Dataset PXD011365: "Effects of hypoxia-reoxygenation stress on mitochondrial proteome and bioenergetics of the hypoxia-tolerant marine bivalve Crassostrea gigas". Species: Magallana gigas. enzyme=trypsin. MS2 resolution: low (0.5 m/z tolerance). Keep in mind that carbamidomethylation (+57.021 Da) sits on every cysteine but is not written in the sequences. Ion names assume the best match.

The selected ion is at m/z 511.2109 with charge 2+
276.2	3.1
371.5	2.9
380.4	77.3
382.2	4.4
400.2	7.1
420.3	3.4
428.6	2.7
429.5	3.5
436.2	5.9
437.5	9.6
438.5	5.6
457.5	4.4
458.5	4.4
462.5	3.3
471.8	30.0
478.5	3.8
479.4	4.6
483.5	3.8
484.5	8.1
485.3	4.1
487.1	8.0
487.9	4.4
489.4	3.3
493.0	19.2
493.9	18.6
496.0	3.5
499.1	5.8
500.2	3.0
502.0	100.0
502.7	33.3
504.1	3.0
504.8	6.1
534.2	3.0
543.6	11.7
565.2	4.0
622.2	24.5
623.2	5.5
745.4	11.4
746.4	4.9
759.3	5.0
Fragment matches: 436.2 (y3 +TCR) | 565.2 (y4 +E) | 622.2 (y5 +G) | 759.3 (y6 +H) | 380.4 (y6++) | 400.2 (b3 +FDH) | 382.2 (b3-H2O) | 502.0 (precursor-H2O++) | 623.2 (y5 isotope)
Suggested sequence: FDHGETCR
ID confidence: 98%
Elemental formula: C41H60N14O15S; Theoretical neutral mass: 1020.4083 Da; Precursor error: -1.1 ppm; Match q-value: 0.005; Measured neutral mass: 1020.407 Da